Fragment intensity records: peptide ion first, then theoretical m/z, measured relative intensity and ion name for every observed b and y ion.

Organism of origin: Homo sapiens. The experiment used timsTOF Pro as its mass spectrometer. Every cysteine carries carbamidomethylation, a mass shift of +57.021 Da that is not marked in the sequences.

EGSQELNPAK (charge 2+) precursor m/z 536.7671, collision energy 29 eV
- 218.150	15 "y2"
- 274.103	14 "b3"
- 315.203	14 "y3"
- 402.162	24 "b4"
- 429.246	46 "y4"
- 531.205	20 "b5"
- 542.330	100 "y5"
- 644.289	7 "b6"
- 671.372	99 "y6"
- 758.332	22 "b7"
- 799.431	20 "y7"
- 855.384	7 "b8"
- 886.463	23 "y8"
- 926.421	9 "b9"
- 943.484	29 "y9"

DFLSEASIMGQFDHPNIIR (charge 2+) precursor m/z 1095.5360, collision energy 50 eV
- 376.187	47 "b3"
- 463.219	9 "b4"
- 592.261	43 "b5"
- 612.383	54 "y5"
- 663.298	58 "b6"
- 749.442	65 "y6"
- 750.330	100 "b7"
- 863.415	41 "b8"
- 864.469	62 "y7"
- 994.455	50 "b9"
- 1011.537	77 "y8"
- 1139.596	46 "y9"
- 1196.617	53 "y10"
- 1327.658	40 "y11"
- 1440.742	37 "y12"
- 1441.630	45 "b13"
- 1527.774	36 "y13"
- 1598.811	54 "y14"

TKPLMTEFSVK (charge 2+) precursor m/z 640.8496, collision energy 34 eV
- 609.324	74 "y5"
- 672.375	27 "b6"
- 710.372	79 "y6"
- 841.412	41 "y7"
- 954.496	55 "y8"
- 1051.549	100 "y9"